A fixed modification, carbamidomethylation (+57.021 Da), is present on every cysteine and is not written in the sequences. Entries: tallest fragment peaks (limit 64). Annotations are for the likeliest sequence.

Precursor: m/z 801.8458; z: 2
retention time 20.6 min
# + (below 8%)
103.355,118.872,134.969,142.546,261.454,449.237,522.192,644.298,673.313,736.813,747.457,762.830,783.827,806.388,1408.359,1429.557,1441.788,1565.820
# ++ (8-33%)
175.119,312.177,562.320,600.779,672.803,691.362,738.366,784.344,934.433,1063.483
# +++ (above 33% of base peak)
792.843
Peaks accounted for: y1 +R (175.119) | y2 +H (312.177) | y3 +H (449.237) | y4 +L (562.320) | y5 +E (691.362) | y6 +D (806.388) | y8 +EQ (1063.483) | y9++ +H (600.779) | y10++ +S (644.298) | y11++ +G (672.803) | b5-H2O (522.192) | prec-H2O++ (792.843)
Match: EEGSHEQDELHHR (confident)
Precursor error: -3.0 ppm
Matched intensity: 68%
Bond coverage: 10 of 12
From protein: S-adenosyl-L-methionine-dependent tRNA 4-demethylwyosine synthase TYW1 (TYW1, Q9NV66)
Taxon: Homo sapiens
Residues whose order the peaks leave open: E6-Q7

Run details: The origin of the sample is Homo sapiens. Sample details: material: formalin-fixed paraffin-embedded tumor tissue; clinical group: diffuse large B-cell lymphoma; mixed: patient tumor and super-SILAC cell line standard; extract: tryptic peptides, strong anion exchange fractionation. The protein sample was treated with trypsin for digestion. The method of fragmentation was HCD.